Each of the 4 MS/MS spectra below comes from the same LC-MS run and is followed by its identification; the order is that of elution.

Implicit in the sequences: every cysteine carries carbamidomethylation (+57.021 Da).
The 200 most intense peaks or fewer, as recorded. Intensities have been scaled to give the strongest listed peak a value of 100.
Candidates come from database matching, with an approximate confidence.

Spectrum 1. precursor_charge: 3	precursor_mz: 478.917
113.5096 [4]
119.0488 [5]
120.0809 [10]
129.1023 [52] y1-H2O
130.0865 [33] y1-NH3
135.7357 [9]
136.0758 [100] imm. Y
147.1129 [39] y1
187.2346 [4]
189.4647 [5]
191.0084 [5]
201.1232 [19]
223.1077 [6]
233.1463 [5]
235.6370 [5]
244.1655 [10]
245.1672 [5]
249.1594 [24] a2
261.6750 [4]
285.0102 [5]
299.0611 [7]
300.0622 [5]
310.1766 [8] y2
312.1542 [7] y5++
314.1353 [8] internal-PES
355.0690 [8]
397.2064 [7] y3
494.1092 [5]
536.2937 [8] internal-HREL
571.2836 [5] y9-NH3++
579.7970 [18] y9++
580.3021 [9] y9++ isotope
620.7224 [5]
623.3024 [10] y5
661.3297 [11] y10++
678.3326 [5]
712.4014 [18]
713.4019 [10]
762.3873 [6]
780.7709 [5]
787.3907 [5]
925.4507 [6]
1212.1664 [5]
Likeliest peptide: LYHRELPESYK
Estimated confidence: 0.99

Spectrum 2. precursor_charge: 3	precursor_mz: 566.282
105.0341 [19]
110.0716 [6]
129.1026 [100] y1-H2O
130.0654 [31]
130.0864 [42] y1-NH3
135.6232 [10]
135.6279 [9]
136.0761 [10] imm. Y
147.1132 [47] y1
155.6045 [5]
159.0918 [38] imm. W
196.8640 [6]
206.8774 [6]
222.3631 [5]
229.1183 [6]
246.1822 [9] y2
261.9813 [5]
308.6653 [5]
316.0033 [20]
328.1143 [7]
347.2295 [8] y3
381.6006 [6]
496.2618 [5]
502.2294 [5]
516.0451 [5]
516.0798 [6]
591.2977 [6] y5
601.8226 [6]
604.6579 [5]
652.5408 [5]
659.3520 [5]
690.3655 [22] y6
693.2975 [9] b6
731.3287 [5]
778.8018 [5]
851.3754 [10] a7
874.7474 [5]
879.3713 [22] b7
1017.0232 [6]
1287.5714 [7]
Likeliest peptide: DSRNYGWKVEDTVK
Estimated confidence: 0.99

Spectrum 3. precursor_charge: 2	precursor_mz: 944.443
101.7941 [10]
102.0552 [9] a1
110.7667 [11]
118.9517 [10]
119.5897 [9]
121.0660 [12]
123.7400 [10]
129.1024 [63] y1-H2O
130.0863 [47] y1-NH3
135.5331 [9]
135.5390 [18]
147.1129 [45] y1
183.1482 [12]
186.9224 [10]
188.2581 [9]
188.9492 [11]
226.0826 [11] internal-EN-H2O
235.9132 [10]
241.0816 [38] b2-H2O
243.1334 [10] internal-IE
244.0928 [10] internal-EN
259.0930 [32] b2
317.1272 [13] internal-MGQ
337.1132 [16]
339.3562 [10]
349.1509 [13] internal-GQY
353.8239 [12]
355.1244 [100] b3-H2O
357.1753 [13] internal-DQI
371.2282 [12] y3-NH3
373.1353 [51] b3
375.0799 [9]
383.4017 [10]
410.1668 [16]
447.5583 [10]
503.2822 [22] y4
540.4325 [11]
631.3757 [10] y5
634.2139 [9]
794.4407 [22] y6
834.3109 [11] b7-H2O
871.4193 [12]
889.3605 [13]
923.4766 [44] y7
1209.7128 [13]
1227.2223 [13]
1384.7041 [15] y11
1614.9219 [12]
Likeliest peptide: EENMGQYIEYKDQIK
Estimated confidence: 0.99

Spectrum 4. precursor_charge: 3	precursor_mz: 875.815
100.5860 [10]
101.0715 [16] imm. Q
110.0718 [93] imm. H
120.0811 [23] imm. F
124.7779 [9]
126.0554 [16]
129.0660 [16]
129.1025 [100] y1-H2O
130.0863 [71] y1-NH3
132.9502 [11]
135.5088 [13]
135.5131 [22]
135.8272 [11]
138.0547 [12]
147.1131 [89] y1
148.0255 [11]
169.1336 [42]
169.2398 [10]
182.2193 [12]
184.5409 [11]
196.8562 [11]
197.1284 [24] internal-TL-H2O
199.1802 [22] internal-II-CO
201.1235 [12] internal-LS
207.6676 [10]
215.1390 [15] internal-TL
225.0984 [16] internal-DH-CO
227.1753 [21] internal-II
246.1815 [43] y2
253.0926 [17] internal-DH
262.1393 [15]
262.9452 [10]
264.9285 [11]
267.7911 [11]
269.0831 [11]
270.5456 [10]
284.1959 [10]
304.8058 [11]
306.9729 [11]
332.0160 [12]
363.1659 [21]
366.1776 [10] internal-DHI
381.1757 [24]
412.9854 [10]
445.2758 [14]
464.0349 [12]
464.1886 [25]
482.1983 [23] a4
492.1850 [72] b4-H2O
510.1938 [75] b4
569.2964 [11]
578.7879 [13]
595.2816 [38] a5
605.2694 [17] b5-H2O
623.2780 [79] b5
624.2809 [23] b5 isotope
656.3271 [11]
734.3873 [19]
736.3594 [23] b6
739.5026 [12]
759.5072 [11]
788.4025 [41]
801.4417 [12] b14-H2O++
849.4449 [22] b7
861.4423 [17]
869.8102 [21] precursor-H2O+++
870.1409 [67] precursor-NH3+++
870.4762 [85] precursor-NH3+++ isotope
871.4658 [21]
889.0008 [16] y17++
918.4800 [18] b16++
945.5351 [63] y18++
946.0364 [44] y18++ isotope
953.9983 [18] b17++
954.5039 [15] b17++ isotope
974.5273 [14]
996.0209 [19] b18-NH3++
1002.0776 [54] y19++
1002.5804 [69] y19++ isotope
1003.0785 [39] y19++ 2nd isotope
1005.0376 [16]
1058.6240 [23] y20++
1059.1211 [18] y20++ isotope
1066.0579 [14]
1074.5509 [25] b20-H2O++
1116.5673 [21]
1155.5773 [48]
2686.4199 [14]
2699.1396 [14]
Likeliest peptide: EQDHIIIIPRGLSFSEATASTLVK
Estimated confidence: 0.90

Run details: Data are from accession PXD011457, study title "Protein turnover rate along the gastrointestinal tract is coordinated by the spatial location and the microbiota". Sample: Mus musculus. Sample conditions: fraction: SAX fraction pH 3. The protein sample was treated with trypsin for digestion. For these spectra the fragmentation method was HCD.